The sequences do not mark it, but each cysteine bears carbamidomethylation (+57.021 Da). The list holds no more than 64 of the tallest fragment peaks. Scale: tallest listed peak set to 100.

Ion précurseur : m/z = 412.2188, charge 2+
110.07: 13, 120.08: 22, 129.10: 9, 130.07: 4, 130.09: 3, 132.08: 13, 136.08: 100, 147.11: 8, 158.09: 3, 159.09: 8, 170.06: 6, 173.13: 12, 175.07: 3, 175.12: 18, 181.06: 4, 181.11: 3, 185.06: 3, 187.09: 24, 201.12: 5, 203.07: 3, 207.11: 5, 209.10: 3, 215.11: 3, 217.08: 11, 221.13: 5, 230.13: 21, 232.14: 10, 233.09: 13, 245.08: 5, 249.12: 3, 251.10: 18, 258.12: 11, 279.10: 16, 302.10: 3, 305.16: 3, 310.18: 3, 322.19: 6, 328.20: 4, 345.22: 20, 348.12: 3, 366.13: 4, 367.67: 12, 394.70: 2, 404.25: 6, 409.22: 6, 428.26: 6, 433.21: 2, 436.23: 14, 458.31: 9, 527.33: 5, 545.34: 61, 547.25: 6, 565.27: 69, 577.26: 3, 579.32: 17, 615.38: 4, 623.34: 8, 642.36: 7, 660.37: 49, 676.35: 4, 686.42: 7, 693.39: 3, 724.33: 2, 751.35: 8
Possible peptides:
#1 YDSLLGR (99%)
Mods: none
Chemical formula: C36H58N10O12
Calculated monoisotopic mass: 822.4236 Da
Explained intensity: 48%
Cleavages seen: 6 of 6
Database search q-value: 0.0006
Stretches of unproven order: none
Ions assigned: 136.08 is Y immonium | 158.09 is y1-NH3 | 173.13 is int(SL-CO) | 175.07 is int(DS-CO) | 175.12 is y1 | 185.06 is int(DS-H2O) | 201.12 is int(SL) | 203.07 is int(DS) | 215.11 is y2-NH3 | 232.14 is y2 | 251.10 is a2 | 279.10 is b2 | 328.20 is y3-NH3 | 345.22 is y3 | 348.12 is b3-H2O | 366.13 is b3 | 458.31 is y4 | 527.33 is y5-H2O | 545.34 is y5 | 642.36 is y6-H2O | 660.37 is y6

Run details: Organism(s): Mus musculus. The study asks how loss of TNFα in muscle affects myoblast differentiation and which proteins in the TNFα pathway change. Primary myoblasts from floxed control and TNFα conditional knockout mice were differentiated for 2 days, and their nuclear and cytoplasmic proteins were profiled separately. The proteins were cleaved with trypsin. Acquired on Orbitrap Exploris 480 with HCD.